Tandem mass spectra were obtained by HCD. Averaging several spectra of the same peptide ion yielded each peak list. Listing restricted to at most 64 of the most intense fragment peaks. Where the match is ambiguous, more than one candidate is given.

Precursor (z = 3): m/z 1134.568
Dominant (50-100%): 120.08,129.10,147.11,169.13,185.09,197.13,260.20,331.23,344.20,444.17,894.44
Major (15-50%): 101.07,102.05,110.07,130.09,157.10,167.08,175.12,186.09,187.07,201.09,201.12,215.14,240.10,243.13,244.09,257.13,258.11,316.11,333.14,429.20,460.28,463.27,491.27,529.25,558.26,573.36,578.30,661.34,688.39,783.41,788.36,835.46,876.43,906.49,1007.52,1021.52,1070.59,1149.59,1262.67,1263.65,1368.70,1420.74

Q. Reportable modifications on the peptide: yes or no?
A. No.

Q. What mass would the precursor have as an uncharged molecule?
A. (m/z − 1.00728) × 3 = 3400.682 Da.

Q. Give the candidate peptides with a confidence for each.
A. PVFFSTSQLGQAAPSFGGTTGTLQDAFDLEALK (99%)

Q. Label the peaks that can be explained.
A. b2 197.13; y1 147.11; immonium F 120.08; a2 169.13; y2 260.20; b3 344.20; b8 894.44; y1-H2O 129.10; y3 331.23; int(PS) 185.09; y1-NH3 130.09; y5 573.36; y9 1021.52; b4 491.27; immonium Q 101.07; y4 460.28; int(DA) 187.07; y8 906.49; y10 1149.59; int(TL) 215.14; int(PS-H2O) 167.08; int(LE) 243.13; int(GQ) 186.09; y7 835.46; y6 688.39; b9 1007.52; int(GQA) 257.13; b5 578.30; y13 1420.74; b8-H2O 876.43; y11 M+1 1263.65; y11 1262.67; b6-H2O 661.34; a4 463.27; int(PS-CO) 157.10; int(QD) 244.09; int(EA) 201.09; int(DLEA) 429.20; immonium E 102.05

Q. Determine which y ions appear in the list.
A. y1, y2, y3, y4, y5, y6, y7, y8, y9, y10, y11 and y13.